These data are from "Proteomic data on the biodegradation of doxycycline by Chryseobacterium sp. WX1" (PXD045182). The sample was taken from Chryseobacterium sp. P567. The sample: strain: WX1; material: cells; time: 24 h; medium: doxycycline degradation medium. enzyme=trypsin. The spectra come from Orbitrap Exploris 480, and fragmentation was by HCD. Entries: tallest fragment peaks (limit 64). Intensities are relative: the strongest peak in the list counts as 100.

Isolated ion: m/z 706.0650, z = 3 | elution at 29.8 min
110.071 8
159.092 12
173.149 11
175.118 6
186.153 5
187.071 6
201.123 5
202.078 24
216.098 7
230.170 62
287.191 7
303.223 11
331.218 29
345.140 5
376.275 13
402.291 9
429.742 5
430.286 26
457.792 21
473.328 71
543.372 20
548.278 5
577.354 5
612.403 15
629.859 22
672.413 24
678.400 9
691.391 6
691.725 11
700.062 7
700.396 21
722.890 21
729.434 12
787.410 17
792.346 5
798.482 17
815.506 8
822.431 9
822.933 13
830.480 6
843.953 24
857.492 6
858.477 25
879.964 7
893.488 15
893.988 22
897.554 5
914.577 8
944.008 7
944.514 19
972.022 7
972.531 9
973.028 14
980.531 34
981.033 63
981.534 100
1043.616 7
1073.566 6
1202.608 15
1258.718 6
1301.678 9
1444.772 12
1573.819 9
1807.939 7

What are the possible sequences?
[TMT6plex]-TVLEGESQEVWRPK[TMT6plex]
Estimated confidence: 99%
Not ruled out: none

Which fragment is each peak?
W immonium = 159.09; internal EG = 187.07; internal SQ = 216.10; cleaved tag = 230.17; a1 = 303.22; b1 = 331.22; internal ESQ = 345.14; y1 = 376.28; a2 = 402.29; b2 = 430.29; y5(2+) = 457.79; y2 = 473.33; b3 = 543.37; y3-NH3 = 612.40; y8(2+) = 629.86; b4 = 672.41; precursor-H2O(3+) = 700.06; precursor-NH3(3+) = 700.40; y10(2+) = 722.89; b5 = 729.43; y11(2+) = 787.41; y4-NH3 = 798.48; y4 = 815.51; b12(2+) = 822.43; b12(2+) 13C = 822.93; a6 = 830.48; y12(2+) = 843.95; b6 = 858.48; y13(2+) = 893.49; y13(2+) 13C = 893.99; y5-NH3 = 897.55; y5 = 914.58; y6 = 1043.62; b8 = 1073.57; b9 = 1202.61; y8 = 1258.72; b10 = 1301.68; y10 = 1444.77; y11 = 1573.82

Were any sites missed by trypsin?
No.

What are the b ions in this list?
b1, b2, b3, b4, b5, b6, b8, b9, b10 and b12.